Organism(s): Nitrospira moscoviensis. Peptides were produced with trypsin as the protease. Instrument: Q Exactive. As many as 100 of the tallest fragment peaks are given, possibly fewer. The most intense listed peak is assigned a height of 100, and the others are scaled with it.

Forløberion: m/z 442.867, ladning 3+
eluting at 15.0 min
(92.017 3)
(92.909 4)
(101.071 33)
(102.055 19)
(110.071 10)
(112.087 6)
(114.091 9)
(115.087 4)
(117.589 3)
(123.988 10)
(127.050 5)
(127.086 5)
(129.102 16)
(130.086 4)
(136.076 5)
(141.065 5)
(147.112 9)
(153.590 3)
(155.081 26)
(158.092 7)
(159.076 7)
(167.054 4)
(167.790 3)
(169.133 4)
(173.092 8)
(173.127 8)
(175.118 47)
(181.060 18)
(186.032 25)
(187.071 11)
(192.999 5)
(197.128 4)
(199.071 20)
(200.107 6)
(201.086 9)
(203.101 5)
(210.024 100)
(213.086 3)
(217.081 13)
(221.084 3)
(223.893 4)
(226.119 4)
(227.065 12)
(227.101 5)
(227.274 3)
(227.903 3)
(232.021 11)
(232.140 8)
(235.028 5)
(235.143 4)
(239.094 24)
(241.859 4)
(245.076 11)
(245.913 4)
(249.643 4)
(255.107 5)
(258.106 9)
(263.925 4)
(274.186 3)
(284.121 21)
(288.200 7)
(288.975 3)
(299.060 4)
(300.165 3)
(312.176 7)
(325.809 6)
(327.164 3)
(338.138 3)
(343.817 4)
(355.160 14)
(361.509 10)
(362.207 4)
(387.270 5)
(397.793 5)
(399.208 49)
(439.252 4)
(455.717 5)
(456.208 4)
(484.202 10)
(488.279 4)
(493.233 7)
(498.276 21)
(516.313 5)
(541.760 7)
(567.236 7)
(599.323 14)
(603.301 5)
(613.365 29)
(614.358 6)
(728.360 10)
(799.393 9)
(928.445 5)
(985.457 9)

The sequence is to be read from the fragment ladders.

Given a precursor m/z of 442.867 and a charge of 3+, the neutral mass equals 1325.579 Da.

y series, read from the C-terminus, starting from water plus a proton (19.018):
y1 175.118: +156.100 = R
y2 312.176: +137.058 = H
y3 399.208: +87.032 = S
y4 498.276: +99.068 = V
y5 599.323: +101.047 = T
y6 728.360: +129.037 = E
y7 799.393: +71.033 = A
y8 928.445: +129.052 = E
y9 985.457: +57.012 = G
From the last y ion to the intact peptide (MH+): 341.13 = residues not identified by this step

Putting the steps together: [341.13]GEAETVSHR. This is not a full sequence.

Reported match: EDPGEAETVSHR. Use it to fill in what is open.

EDP weighs 341.122, for the gap of 341.13.
Total: 1325.585 Da calculated, 1325.579 Da from the precursor.

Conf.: confident
Labelled peaks:
y1 +R: 175.118
y2 +H: 312.176
y3 +S: 399.208
y3^2+: 200.107
y4 +V: 498.276
y4^2+: 249.643
y5 +T: 599.323
y5^2+: 300.165
y6 +E: 728.360
y7 +A: 799.393
y8 +E: 928.445
y9 +G: 985.457
y9^2+: 493.233
y10^2+ +P: 541.760
y10^3+: 361.509
b2 +ED: 245.076
y1-NH3: 158.092
y8-H2O^2+: 455.717
y8-NH3^2+: 456.208
b2-H2O: 227.065
a1: 102.055
a2: 217.081
internal GEA: 258.106
internal PGE: 284.121
internal PGEA: 355.160
internal PGEAE: 484.202
imm(H): 110.071
imm(R-NH3): 112.087